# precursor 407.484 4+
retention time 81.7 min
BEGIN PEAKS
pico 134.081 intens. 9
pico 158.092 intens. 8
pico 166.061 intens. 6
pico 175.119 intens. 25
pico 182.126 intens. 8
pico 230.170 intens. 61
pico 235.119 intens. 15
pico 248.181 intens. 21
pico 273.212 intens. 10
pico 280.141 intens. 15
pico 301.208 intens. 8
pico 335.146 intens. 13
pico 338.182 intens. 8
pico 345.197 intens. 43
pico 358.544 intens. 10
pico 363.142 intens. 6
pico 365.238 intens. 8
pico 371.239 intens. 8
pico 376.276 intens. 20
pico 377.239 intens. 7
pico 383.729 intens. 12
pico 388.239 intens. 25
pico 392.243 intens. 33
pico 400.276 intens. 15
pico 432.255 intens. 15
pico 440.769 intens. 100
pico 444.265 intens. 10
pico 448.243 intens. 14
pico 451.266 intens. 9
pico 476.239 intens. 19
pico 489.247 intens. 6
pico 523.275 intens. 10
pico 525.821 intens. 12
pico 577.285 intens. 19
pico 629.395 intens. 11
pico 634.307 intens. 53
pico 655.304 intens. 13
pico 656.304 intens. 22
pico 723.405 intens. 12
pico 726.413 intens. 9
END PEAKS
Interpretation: (tmt)-DMTGLPHNRK(tmt)
Posterior probability: 0.99
Competing matches: none
Elemental formula: C64[13C]8H121N19[15N]2O19S; Bonds covered: 7 of 9; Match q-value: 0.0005; From protein: Arf-GAP domain and FG repeat-containing protein 1 (AGFG1, P52594); Residues: 19-28; Observed mass: 1625.907 Da
Peaks accounted for:
BEGIN PEAKS
pico 134.081 intens. 9 unassigned
pico 158.092 intens. 8 unassigned
pico 166.061 intens. 6 unassigned
pico 175.119 intens. 25 unassigned
pico 182.126 intens. 8 unassigned
pico 230.170 intens. 61 intact tag
pico 235.119 intens. 15 internal PH
pico 248.181 intens. 21 unassigned
pico 273.212 intens. 10 unassigned
pico 280.141 intens. 15 unassigned
pico 301.208 intens. 8 unassigned
pico 335.146 intens. 13 unassigned
pico 338.182 intens. 8 unassigned
pico 345.197 intens. 43 b1
pico 358.544 intens. 10 unassigned
pico 363.142 intens. 6 unassigned
pico 365.238 intens. 8 unassigned
pico 371.239 intens. 8 unassigned
pico 376.276 intens. 20 y1
pico 377.239 intens. 7 unassigned
pico 383.729 intens. 12 y4-17^2
pico 388.239 intens. 25 unassigned
pico 392.243 intens. 33 y4^2
pico 400.276 intens. 15 unassigned
pico 432.255 intens. 15 y5-17^2
pico 440.769 intens. 100 y5^2
pico 444.265 intens. 10 unassigned
pico 448.243 intens. 14 a2
pico 451.266 intens. 9 unassigned
pico 476.239 intens. 19 b2
pico 489.247 intens. 6 unassigned
pico 523.275 intens. 10 unassigned
pico 525.821 intens. 12 y7^2
pico 577.285 intens. 19 b3
pico 629.395 intens. 11 y3-17
pico 634.307 intens. 53 b4
pico 655.304 intens. 13 unassigned
pico 656.304 intens. 22 unassigned
pico 723.405 intens. 12 unassigned
pico 726.413 intens. 9 unassigned
END PEAKS

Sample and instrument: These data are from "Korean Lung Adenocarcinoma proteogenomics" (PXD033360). Sample: Homo sapiens. The enzyme used for digestion was trypsin. Instrument = Q Exactive; fragmentation = HCD.